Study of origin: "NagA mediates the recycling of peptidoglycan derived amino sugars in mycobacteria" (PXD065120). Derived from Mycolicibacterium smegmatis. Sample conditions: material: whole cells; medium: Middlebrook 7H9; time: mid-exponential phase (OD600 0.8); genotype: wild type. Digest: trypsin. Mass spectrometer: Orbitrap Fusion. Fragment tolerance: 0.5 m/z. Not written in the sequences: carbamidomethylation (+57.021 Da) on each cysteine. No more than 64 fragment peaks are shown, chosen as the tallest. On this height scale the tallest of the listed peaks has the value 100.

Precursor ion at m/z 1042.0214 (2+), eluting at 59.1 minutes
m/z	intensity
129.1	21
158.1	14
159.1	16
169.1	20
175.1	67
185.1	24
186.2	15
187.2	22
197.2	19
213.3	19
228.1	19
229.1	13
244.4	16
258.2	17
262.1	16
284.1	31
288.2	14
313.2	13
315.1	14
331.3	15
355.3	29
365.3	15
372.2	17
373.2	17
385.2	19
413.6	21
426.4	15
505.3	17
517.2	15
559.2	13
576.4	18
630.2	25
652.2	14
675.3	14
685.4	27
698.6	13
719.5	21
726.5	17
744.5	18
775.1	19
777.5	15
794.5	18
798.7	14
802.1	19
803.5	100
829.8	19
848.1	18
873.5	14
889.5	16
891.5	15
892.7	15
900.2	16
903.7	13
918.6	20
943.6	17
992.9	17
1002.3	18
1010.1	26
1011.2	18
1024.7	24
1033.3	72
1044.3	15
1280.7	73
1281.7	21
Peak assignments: y1 (175.1), y2 (262.1), y4 (576.4), y5 (675.3), y6 (803.5), y7 (918.6), b2 (213.3), b3 (284.1), b4 (355.3), b5 (426.4), b9 (873.5), b12 (1280.7), precursor-H2O(2+) (1033.3), imm(W) (159.1), b12 M+1 (1281.7)
Best candidate: LVAAAAGYREYDQVWQSR [secure]
Chemical formula: C93H139N27O28
Theoretical neutral mass: 2082.0283 Da
Precursor error: -0.0 ppm
Explained intensity: 38%
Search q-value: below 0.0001
Source protein: Coproporphyrin III ferrochelatase (cpfC, A0QX29)
Protein's organism: Mycolicibacterium smegmatis
Residues the ladder does not order: L1-V2, A6-R9, E10-Y11, W15-Q16